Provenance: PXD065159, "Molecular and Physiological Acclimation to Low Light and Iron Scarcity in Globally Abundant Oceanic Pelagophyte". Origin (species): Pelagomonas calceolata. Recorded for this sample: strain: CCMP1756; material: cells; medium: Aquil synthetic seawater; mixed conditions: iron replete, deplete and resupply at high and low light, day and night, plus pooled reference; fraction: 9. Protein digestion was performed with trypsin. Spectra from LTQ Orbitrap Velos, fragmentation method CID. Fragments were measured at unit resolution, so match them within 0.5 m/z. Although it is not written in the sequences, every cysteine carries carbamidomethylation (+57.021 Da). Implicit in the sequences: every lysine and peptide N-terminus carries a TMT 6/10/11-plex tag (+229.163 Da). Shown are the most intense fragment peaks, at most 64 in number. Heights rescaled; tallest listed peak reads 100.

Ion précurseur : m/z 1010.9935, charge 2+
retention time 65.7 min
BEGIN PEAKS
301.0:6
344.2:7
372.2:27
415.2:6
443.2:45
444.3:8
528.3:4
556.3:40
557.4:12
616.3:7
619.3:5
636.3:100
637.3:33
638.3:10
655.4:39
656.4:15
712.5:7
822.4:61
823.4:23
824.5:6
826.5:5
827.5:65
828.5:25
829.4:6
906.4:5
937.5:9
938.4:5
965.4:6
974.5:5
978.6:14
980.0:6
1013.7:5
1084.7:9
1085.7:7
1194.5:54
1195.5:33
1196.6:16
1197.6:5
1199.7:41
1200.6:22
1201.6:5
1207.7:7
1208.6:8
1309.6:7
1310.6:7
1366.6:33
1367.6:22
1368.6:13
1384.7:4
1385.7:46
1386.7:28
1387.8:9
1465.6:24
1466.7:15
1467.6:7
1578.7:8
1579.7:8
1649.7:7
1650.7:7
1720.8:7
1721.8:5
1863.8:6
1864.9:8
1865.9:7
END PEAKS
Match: AAAIVGDWADADGMLCR
Certainty: very strong, 99%
Close rivals: none in contention
Modified residues: only the fixed ones
Error: +0.8 ppm
Neutral mass: 2019.972 Da
Explained peaks: 344.2 a2, 372.2 b2, 415.2 a3, 443.2 b3, 444.3 b3 iso1, 528.3 a4, 556.3 b4, 557.4 b4 iso1, 619.3 y5-17, 636.3 y5, 637.3 y5 iso1, 655.4 b5, 656.4 b5 iso1, 712.5 b6, 822.4 y7, 823.4 y7 iso1, 827.5 b7, 828.5 b7 iso1, 937.5 y8, 938.4 y8 iso1, 1013.7 b8, 1084.7 b9, 1085.7 b9 iso1, 1194.5 y10, 1195.5 y10 iso1, 1199.7 b10, 1200.6 b10 iso1, 1309.6 y11, 1310.6 y11 iso1, 1366.6 y12, 1367.6 y12 iso1, 1385.7 b12, 1386.7 b12 iso1, 1465.6 y13, 1466.7 y13 iso1, 1578.7 y14, 1579.7 y14 iso1, 1649.7 y15, 1650.7 y15 iso1, 1720.8 y16, 1721.8 y16 iso1